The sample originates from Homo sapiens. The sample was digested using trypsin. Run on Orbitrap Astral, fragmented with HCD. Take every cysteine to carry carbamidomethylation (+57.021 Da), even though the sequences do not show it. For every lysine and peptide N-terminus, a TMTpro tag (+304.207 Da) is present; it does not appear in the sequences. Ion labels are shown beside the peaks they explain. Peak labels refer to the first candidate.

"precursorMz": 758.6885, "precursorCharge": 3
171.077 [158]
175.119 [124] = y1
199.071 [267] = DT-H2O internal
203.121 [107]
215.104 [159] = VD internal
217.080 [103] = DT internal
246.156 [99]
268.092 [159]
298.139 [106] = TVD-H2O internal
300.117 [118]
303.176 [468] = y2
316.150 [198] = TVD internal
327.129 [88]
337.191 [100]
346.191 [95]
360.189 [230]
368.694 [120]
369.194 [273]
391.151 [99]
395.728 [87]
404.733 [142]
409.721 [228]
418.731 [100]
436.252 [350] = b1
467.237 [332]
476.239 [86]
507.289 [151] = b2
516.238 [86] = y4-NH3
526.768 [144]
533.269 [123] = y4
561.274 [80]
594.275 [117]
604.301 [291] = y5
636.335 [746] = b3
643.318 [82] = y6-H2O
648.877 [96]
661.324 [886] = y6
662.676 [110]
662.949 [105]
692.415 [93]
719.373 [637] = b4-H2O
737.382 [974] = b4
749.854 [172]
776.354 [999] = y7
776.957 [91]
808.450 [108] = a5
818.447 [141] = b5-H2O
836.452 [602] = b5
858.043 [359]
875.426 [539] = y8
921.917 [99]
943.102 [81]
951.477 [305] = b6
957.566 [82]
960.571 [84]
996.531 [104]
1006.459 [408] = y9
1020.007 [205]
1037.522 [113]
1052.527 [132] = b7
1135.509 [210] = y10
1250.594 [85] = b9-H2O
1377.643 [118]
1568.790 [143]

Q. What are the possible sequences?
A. MAETVDTSEMVN(+0.98)GATEQR
Confidence in the match: 99%
Next best: -